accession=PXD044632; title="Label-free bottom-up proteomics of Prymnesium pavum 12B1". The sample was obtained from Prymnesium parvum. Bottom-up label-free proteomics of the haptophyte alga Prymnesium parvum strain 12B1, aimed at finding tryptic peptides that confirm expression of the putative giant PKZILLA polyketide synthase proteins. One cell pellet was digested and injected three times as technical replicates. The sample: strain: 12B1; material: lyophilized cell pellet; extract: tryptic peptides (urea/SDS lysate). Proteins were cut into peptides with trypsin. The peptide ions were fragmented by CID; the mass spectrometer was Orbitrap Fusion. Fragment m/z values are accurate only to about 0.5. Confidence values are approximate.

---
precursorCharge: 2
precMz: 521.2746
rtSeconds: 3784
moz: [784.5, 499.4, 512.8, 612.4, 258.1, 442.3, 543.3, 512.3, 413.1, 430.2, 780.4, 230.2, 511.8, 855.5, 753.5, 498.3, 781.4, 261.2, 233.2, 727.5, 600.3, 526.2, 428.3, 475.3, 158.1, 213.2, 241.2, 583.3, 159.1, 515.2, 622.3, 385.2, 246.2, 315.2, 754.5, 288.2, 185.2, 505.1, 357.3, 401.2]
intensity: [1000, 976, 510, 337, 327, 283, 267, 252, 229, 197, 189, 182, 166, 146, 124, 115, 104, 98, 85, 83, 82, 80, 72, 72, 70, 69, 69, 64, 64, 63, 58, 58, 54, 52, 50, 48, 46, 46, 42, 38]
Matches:
* WAGDLGPVAR, 99%
Modifications: none
Theoretical neutral mass: 1040.5403 Da
Explained intensity: 68%
Cleavages seen: 7 of 9
Order not fixed by the main ion series: P7-V8, A9-R10
Ions assigned: 246.2 (y2), 442.3 (y4), 499.4 (y5), 612.4 (y6), 727.5 (y7), 784.5 (y8), 855.5 (y9), 428.3 (y9 2+), 258.1 (b2), 315.2 (b3), 430.2 (b4), 543.3 (b5), 600.3 (b6), 158.1 (y1-NH3), 413.1 (b4-NH3), 583.3 (b6-NH3), 230.2 (a2), 512.3 (prec-H2O 2+)